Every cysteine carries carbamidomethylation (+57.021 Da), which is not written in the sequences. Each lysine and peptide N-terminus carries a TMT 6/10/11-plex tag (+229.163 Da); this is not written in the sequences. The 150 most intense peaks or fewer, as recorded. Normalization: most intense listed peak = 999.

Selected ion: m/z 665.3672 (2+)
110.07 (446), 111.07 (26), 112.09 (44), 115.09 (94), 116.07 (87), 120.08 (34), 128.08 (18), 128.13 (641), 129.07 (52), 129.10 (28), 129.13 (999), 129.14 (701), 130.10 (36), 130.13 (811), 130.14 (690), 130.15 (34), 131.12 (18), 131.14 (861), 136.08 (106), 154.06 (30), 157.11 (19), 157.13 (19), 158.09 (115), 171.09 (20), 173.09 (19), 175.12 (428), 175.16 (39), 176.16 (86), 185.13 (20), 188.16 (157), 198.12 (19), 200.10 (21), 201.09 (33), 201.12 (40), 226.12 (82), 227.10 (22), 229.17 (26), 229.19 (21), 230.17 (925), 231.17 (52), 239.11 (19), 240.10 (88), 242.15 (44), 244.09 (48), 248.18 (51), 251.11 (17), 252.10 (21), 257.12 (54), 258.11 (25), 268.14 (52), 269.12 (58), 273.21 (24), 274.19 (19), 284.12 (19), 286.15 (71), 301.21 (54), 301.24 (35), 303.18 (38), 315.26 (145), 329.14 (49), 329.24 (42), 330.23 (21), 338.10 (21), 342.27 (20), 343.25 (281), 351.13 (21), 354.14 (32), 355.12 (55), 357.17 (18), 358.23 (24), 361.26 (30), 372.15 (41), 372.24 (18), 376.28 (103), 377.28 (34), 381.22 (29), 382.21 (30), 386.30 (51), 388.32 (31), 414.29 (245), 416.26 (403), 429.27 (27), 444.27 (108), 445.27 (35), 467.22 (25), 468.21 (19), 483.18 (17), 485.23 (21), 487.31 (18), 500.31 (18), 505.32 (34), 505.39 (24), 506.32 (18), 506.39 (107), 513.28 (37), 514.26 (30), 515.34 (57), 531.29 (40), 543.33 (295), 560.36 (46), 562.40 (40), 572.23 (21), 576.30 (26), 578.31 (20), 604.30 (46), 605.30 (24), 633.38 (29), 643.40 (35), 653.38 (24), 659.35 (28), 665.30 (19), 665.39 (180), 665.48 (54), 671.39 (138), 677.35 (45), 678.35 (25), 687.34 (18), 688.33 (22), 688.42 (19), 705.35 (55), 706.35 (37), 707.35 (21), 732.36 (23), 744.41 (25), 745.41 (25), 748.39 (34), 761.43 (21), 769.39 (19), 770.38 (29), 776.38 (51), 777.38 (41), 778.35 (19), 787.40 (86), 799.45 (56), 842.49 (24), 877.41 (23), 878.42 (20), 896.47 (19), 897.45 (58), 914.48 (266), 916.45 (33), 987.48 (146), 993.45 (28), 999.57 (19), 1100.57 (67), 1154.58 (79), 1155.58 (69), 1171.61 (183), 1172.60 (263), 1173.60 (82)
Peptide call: LAEQQDLQR [0.99]
Modified residues: only the fixed ones
Molecular formula: C53[13C]4H97N16[15N]O19
Theoretical neutral mass: 1328.7251 Da
Share of listed intensity explained: 64%
Backbone bonds with an ion: 8 of 8
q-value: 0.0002
Protein: Nesprin-2 (SYNE2, Q8WXH0)
Peak labels: y1 (175.12); y2 (303.18); y3 (416.26); y4 (531.29); y5 (659.35); y6 (787.40); y7 (916.45); y8 (987.48); b1 (343.25); b2 (414.29); b3 (543.33); b4 (671.39); b5 (799.45); b6 (914.48); y1-18 (157.11); y1-17 (158.09); y2-17 (286.15); y4-17 (514.26); y6-18 (769.39); y6-17 (770.38); b4-18 (653.38); b6-18 (896.47); b6-17 (897.45); a1 (315.26); a2 (386.30); a3 (515.34); a4 (643.40); internal-AEQ (329.14); internal-QDL (357.17); internal-QQD (372.15); internal-QQDL (485.23); imm(R-17) (112.09); cleaved tag (230.17); reporter ion (128.13); reporter ion (129.13); reporter ion (129.14); reporter ion (130.13); reporter ion (130.14); reporter ion (130.15); reporter ion (131.14); cleaved tag 13C (231.17)

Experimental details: Species sampled: Homo sapiens. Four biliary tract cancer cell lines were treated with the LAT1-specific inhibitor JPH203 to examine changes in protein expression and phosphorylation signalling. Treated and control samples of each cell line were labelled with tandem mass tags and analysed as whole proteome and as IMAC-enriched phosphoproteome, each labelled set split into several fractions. Conditions of this sample: strain: KKU-100; material: biliary tract cancer cells; extract: whole proteome. The proteins underwent trypsin digestion. Run on Q Exactive.